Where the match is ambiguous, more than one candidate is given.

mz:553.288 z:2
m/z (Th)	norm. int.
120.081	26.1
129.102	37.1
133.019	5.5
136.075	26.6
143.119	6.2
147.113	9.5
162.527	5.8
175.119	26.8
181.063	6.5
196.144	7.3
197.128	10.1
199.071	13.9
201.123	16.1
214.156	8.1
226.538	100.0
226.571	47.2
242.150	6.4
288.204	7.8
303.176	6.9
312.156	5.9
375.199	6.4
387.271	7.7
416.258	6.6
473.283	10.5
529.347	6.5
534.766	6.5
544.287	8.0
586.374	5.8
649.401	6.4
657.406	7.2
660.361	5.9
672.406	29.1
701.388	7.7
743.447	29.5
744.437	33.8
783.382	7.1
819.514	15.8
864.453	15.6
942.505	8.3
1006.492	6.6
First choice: VDM(+15.99)SQIQLR
Confidence: firm, 99%
Molecular formula: C45H80N14O16S | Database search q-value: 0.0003 | Residues the ladder does not order: D2-M3
Marked peaks:
ion	m/z
y(1)	175.119
y(2)	288.204
y(3)	416.258
y(4)	529.347
parent-H2O 2+	544.287
y(5)	657.406
y(6)	744.437
y(8)-CH4SO	942.505
y(8)	1006.492

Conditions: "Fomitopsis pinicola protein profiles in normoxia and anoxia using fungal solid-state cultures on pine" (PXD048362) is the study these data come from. Biological source: Fomitopsis pinicola. Proteins run briefly into SDS-PAGE, excised as a single band, trypsin digested; peptides analysed by LC-MS/MS on an Orbitrap (Q-Exactive HF / Exploris 480). Proteins were subjected to digestion with trypsin. Mass spectrometer used: Orbitrap Exploris 480.